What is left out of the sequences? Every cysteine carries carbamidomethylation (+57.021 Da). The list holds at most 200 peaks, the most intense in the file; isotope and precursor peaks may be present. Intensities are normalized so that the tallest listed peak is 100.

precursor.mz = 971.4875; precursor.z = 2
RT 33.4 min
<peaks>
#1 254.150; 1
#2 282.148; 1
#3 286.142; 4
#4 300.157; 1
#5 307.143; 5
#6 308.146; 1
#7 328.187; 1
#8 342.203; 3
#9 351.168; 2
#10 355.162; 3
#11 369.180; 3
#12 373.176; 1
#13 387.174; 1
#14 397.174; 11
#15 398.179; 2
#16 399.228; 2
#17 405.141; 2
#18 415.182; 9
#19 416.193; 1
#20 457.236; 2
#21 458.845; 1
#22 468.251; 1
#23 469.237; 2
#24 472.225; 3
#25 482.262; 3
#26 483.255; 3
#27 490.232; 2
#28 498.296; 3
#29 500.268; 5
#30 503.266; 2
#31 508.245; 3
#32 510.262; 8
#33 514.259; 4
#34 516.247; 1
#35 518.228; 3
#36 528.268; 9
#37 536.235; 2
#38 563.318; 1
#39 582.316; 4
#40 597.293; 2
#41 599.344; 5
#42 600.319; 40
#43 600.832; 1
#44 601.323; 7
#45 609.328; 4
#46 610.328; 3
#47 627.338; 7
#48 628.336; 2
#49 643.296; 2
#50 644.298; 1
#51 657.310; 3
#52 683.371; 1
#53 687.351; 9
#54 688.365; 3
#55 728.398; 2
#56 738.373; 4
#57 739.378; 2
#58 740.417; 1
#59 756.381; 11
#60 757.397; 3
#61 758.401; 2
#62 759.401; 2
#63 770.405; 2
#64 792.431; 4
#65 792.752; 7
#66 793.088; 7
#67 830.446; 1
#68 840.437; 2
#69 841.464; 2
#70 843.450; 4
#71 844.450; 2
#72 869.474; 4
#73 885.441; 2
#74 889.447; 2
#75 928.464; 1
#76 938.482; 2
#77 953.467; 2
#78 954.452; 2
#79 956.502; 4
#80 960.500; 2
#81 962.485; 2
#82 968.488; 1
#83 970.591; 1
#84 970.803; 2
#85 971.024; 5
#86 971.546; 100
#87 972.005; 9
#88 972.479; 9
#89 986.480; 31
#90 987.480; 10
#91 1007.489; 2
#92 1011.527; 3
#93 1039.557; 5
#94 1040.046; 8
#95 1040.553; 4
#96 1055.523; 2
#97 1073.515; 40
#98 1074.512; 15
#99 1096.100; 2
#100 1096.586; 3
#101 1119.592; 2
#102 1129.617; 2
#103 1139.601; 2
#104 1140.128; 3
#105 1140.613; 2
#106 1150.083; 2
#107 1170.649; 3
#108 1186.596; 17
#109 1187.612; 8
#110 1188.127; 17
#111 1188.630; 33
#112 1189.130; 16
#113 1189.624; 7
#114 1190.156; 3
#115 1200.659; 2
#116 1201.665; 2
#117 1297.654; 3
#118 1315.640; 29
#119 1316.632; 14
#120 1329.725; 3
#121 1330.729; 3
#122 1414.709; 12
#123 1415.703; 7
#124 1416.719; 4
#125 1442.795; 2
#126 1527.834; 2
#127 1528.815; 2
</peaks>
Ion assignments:
- y2, 307.143
- y4, 503.266
- y5, 600.319
- y6, 687.351
- y9, 986.480
- y10, 1073.515
- y11, 1186.596
- y12, 1315.640
- y13, 1414.709
- b3, 300.157
- b4, 415.182
- b5, 528.268
- b6, 627.338
- b7, 756.381
- b8, 869.474
- b9, 956.502
- b3-H2O, 282.148
- b4-H2O, 397.174
- b5-H2O, 510.262
- b6-H2O, 609.328
- b7-H2O, 738.373
- b9-H2O, 938.482
- a6, 599.344
- a8, 841.464
- precursor-H2O²⁺, 962.485
- GLD internal, 286.142
- DLV internal, 328.187
- LDL internal, 342.203
- GLDL internal, 399.228
- y2+i, 308.146
- b4-H2O+i, 398.179
- y5+i, 601.323
- b6-H2O+i, 610.328
- b6+i, 628.336
- b7-H2O+i, 739.378
- y9+i, 987.480
- y10+i, 1074.512
- y12+i, 1316.632
- y13+i, 1415.703
Best hit: EGLDLVEISPMASPPVCK
Conf.: 99%
Modified residues: only the fixed ones; Calculated monoisotopic mass: 1940.9587 Da; Error: +0.9 ppm; Intensity explained: 46%; Cleavages seen: 11 of 17; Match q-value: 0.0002; From protein: Translation initiation factor IF-3 (infC, Q1DES4); Measured neutral mass: 1940.960 Da; Termini: one end was not made by the enzyme; Order not shown by the fragments: E1-L3, P10-A12, P15-V16, C17-K18

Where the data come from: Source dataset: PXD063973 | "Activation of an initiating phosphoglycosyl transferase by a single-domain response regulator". Species of origin: Myxococcus xanthus DK 1622. Sample details: strain: DK1622 background; material: cells. Protease used: trypsin. MS2 spectra: HCD, acquired on Orbitrap Exploris 480.